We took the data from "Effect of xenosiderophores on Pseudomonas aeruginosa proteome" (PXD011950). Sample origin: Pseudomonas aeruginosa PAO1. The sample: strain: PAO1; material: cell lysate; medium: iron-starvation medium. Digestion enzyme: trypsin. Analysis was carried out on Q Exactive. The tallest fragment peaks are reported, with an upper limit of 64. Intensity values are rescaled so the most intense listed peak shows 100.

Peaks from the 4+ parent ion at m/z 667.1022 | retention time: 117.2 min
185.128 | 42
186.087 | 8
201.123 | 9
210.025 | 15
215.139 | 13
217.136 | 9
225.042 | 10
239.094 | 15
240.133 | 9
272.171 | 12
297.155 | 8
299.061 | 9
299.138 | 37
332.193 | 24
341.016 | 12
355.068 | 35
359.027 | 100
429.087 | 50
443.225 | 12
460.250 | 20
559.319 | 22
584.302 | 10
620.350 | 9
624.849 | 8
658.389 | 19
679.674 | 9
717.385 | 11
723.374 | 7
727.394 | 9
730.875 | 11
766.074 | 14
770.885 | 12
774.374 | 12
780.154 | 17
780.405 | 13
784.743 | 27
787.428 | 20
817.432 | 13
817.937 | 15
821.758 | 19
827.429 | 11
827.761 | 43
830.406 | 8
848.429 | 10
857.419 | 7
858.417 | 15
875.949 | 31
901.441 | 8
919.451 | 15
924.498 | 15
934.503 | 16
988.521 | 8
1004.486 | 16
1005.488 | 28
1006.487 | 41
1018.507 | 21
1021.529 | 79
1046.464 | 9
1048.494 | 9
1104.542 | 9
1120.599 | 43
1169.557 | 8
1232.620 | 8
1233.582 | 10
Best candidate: AIEGN(deam)GFKTLAEGQKVSFEVVQGQK
Estimated confidence: highly likely, 90%
Molecular formula: C118H189N31O39; Bonds covered: 16 of 24; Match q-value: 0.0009; Observed mass: 2664.380 Da; Order not shown by the fragments: A1-I2, G4-N5, G6-K8, A11-E12, G13-Q14, G23-K25
Marked peaks:
185.128 → b2+
332.193 → y3+
443.225 → y4-NH3+
460.250 → y4+
559.319 → y5+
624.849 → y11++
658.389 → y6+
717.385 → y13++
727.394 → y20+++
784.743 → y22+++
787.428 → y7+
817.432 → y15++
817.937 → y15++ iso1
827.761 → y23+++
901.441 → b9-H2O+
919.451 → b9+
924.498 → y17++
934.503 → y8+
1021.529 → y9+
1120.599 → y10+
1232.620 → b12+